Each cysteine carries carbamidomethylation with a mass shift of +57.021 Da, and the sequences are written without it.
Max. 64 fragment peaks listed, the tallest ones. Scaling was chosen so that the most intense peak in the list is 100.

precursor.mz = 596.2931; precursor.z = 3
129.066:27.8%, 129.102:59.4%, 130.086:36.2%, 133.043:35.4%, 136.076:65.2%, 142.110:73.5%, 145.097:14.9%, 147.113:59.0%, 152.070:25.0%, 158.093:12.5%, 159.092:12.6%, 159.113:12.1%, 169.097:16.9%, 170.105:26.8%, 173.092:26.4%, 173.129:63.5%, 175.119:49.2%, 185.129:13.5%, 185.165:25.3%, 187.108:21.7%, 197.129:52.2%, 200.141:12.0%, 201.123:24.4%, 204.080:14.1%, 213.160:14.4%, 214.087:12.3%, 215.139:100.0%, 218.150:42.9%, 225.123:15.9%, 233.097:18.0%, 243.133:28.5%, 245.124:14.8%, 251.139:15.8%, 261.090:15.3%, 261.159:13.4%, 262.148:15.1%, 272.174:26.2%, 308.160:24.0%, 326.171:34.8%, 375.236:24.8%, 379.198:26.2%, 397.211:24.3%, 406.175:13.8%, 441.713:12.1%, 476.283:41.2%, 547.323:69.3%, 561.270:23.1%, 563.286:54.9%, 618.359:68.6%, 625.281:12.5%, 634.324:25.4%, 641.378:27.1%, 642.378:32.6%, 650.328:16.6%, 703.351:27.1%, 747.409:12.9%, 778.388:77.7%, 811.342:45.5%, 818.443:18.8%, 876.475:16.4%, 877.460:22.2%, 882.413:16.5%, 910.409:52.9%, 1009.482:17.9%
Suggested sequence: MELNHGEVVCAATISR (99%)
Mods: only the fixed ones; Elemental formula: C73H123N23O25S2; Calculated mass: 1785.8502 Da; Mass error: +4.1 ppm; Intensity explained: 33%; Measured neutral mass: 1785.857 Da; Stretches of unproven order: M1-E2, L3-N4, G6-E7
Fragment matches: y7 (778.388) | y5 (547.323) | y6 (618.359) | b8 (910.409) | y1 (175.119) | b7 (811.342) | y4 (476.283) | immonium C(cam) (133.043) | y3 (375.236) | y8 (877.460) | a2 (233.097) | b9 (1009.482) | y12++ (650.328) | a8 (882.413) | b2 (261.090) | y2 (262.148) | y2-NH3 (245.124) | b7++ (406.175) | b5 (625.281) | y1-NH3 (158.093)

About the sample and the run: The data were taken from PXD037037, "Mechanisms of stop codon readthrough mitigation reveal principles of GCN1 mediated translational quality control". Species in the dataset: Caenorhabditis elegans and Homo sapiens. Enzyme: trypsin. Peptides were fragmented with HCD and the spectra were recorded on Q Exactive HF.